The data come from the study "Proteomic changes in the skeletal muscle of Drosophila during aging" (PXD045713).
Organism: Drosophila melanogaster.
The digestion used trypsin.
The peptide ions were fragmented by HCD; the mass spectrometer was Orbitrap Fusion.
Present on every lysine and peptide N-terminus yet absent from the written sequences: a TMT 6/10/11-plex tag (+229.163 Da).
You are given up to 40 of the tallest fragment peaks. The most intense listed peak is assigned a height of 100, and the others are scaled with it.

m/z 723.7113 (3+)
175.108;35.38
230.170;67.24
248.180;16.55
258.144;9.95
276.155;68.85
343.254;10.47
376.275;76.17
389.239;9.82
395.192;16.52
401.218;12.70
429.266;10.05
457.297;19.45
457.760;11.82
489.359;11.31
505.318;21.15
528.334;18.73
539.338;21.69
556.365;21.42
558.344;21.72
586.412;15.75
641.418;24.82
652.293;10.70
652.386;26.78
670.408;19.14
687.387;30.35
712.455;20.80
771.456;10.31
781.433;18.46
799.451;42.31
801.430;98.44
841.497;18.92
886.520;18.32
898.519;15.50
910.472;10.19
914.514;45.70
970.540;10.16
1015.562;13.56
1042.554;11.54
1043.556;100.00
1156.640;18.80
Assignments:
| m/z | ion |
|---|---|
| 376.275 | y1 |
| 539.338 | y2 |
| 781.433 | y4 |
| 429.266 | b2 |
| 528.334 | b3 |
| 641.418 | b4 |
| 712.455 | b5 |
| 841.497 | b6 |
| 970.540 | b7 |
| 230.170 | intact tag |
ID: AQVLAEEEAAM[+15.9949]NQYK
Match confidence: high, 99%
Calculated mass: 2168.1189 Da | Precursor mass error: -3.2 ppm | Explained intensity: 27% | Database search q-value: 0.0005 | Observed mass: 2168.112 Da | Order not fixed by the main ion series: A1-Q2, E8-M11, N12-Q13